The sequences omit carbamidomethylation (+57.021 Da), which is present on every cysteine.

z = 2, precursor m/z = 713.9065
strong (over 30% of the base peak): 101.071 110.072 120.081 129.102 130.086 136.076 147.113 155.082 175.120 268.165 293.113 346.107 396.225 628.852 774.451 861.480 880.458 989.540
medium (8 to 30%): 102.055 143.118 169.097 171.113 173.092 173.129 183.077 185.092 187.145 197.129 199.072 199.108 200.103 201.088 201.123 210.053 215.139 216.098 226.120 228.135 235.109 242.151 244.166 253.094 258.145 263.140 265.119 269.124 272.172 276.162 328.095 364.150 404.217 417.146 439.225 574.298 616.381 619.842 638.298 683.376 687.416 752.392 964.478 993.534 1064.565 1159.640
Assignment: VAPGLQSSASAAVIR 99%
PTMs: none; Matched intensity: 36%; From protein: Myosin-4 (unc-54, P02566); Location: 1939-1953; Taxon: Caenorhabditis elegans; Neutral mass: 1425.798 Da; Termini: one end was not made by the enzyme; Order taken from the database: V1-A2, G4-L5, S10-I14
Peak assignments: 175.12 (y_1), 616.38 (y_6), 687.42 (y_7), 774.45 (y_8), 861.48 (y_9), 989.54 (y_10), 1159.64 (y_12), 628.85 (y_13++), 171.11 (b_2), 268.17 (b_3), 619.84 (y_13-H2O++), 880.46 (b_10-H2O), 143.12 (a_2), 226.12 (internal APG), 242.15 (internal AAV), 396.23 (internal PGLQ), 101.07 (immonium Q)

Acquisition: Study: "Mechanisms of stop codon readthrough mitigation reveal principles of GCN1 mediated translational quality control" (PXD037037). Species in the dataset: Caenorhabditis elegans and Homo sapiens. Cleaved with trypsin. Run on Q Exactive HF, fragmented with HCD.